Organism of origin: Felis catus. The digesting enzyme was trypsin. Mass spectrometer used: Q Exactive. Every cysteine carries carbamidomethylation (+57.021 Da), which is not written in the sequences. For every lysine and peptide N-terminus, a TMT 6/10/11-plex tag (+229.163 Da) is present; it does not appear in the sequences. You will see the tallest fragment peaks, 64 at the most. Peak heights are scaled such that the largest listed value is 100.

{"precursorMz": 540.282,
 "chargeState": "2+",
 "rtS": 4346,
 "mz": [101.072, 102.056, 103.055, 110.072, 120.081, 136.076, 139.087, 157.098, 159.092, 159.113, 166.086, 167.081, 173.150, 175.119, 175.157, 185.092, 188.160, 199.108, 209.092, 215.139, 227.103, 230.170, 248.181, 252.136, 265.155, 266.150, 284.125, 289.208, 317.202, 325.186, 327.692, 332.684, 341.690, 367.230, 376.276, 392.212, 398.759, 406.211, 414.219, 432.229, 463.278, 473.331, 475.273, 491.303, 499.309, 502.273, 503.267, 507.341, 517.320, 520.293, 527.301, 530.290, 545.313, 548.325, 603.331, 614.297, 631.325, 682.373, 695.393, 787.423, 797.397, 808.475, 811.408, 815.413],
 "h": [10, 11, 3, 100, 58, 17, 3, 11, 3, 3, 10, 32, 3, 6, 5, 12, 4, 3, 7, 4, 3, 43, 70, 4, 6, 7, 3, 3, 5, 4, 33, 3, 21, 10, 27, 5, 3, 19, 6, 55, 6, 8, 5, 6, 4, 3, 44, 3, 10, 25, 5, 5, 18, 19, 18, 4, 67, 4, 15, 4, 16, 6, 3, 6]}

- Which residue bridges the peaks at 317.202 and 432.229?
  The gap is 115.027, which matches aspartate (D), residue mass 115.027.

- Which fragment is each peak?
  {"y1 +F": 166.086, "y2 +V": 265.155, "b1 +S": 317.202, "b2 +D": 432.229, "b3 +A": 503.267, "b4 +Q": 631.325, "b6 +PS": 815.413, "b2-H2O": 414.219, "b4-NH3": 614.297, "b6-H2O": 797.397, "a1": 289.208, "a3": 475.273, "a4": 603.331, "imm(Q)": 101.072, "imm(F)": 120.081, "tag ion": 230.170}

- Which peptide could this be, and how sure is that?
  SDAQPSVF 99%

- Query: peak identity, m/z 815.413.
  Identity of m/z 815.413: b6 - the first 6 residues (SDAQPS), charge 1+.

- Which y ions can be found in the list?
  y1 and y2.

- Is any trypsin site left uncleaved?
  None present.